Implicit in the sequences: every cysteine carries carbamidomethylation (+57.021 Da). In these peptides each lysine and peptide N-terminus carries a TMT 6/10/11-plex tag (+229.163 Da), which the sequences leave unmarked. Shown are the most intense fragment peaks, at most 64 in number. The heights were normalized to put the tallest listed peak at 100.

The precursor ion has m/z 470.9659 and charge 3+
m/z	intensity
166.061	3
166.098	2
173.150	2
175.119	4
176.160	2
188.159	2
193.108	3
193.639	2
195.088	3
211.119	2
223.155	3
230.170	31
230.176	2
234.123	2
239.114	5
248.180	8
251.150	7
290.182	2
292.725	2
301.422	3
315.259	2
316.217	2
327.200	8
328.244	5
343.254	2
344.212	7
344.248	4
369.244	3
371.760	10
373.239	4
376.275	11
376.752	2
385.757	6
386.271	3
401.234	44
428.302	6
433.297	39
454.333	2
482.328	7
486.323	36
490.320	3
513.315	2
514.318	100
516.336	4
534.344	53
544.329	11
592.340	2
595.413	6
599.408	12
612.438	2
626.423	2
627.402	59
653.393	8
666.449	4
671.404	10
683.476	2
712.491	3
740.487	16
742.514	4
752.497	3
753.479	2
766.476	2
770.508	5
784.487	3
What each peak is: y_1 +K = 376.275, y_2 +G = 433.297, y_3 +T = 534.344, y_4 +H = 671.404, y_5 +L = 784.487, b_1 +N = 344.212, b_2 +G = 401.234, b_3 +L = 514.318, b_4 +I = 627.402, b_5 +L = 740.487, y_3-H2O = 516.336, y_4-H2O = 653.393, y_4-H2O^2+ = 327.200, y_5-H2O = 766.476, a_1 = 316.217, a_2 = 373.239, a_3 = 486.323, a_4 = 599.408, a_5 = 712.491, internal HT-CO = 211.119, internal LH-CO = 223.155, internal HT = 239.114, internal LH = 251.150, cleaved tag = 230.170
Likeliest peptide: NGLILHTGK (confidence 99%)
PTMs: only the fixed ones
Explained intensity: 77%
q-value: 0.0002
Precursor neutral mass: 1409.876 Da
Order taken from the database: none

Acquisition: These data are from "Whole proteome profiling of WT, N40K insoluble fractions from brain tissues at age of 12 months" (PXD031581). Material from Mus musculus was analysed. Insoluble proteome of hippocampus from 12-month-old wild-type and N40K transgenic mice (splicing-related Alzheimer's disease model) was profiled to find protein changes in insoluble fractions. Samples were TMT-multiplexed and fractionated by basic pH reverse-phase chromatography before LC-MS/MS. Conditions of this sample: run type: fraction series; material: hippocampus; time: 12 months of age; extract: RIPA-insoluble fraction (8 M urea, 2% SDS); tmt mix: wild type and N40K transgenic; fraction: 25. The peptides come from proteins digested with trypsin. These are HCD spectra acquired on Q Exactive HF.